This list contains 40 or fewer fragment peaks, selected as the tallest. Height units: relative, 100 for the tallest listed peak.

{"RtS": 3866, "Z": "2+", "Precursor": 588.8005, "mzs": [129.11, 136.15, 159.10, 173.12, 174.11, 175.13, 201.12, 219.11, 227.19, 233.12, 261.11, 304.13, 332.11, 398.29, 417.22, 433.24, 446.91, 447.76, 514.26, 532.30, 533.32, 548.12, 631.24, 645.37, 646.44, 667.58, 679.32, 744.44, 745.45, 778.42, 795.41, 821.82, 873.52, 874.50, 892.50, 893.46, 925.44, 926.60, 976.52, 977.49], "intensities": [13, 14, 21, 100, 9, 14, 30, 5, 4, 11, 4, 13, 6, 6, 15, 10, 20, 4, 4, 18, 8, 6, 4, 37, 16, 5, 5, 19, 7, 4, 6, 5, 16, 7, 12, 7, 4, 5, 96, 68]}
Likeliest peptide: SICEVLDLER
Conf.: 99%
Modified residues: none
Chemical formula: C49H85N13O18S
Theoretical neutral mass: 1175.5856 Da
Precursor mass error: +0.7 ppm
Bond coverage: 6 of 9
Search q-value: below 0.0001
Protein: Protein DEK (Dek, Q7TNV0)
Precursor neutral mass: 1175.586 Da
Residues the ladder does not order: S1-I2, L6-D7, L8-E9
Peak identities:
173.12  a(2)
175.13  y(1)
201.12  b(2)
304.13  y(2) or b(3)
417.22  y(3)
433.24  b(4)
532.30  y(4) or b(5)
645.37  y(5)
646.44  y(5) 13C
744.44  y(6)
745.45  y(6) 13C
873.52  y(7)
874.50  y(7) 13C
976.52  y(8)
977.49  y(8) 13C

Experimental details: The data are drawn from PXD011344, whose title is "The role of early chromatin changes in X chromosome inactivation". The sample was obtained from Mus musculus. For digestion, trypsin was used. Mass spectrometer Orbitrap Fusion, fragmentation HCD. Fragment m/z values are accurate only to about 0.5.